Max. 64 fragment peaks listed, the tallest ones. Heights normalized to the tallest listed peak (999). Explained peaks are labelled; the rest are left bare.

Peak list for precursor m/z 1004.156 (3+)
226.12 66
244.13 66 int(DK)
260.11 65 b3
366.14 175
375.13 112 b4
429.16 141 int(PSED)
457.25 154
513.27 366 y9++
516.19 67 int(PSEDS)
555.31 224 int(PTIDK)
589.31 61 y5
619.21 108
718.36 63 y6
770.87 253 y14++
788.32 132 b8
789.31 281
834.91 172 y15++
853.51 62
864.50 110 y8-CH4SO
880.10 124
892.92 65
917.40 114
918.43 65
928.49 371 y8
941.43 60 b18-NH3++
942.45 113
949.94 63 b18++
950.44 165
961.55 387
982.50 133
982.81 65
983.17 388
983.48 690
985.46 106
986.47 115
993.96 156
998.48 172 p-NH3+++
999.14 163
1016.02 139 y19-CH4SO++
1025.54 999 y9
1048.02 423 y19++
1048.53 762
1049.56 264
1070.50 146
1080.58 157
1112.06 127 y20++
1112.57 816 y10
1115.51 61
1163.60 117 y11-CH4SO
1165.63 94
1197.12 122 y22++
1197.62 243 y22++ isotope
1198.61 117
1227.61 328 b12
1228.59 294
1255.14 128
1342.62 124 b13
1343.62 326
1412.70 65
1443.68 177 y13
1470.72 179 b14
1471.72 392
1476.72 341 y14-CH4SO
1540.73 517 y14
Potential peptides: {"GMADQDGLKPTIDKPSEDSPPLEM(ox)LGPR": "99%"}
Modifications: oxidation on M24 | Elemental formula: C127H208N34O46S2 | Explained intensity: 52% | Source protein: Inter-alpha-trypsin inhibitor heavy chain H1 (ITIH1, P19827) | Location: 613-640 | Organism: Homo sapiens | Order not fixed by the main ion series: G1-A3, Q5-D6, G7-L8, P10-I12, S16-D18, P21-L22, M24-R28

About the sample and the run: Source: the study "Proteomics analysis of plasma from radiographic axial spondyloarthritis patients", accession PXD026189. Species of origin: Homo sapiens. Proteolysis: trypsin. The instrument was Q Exactive HF.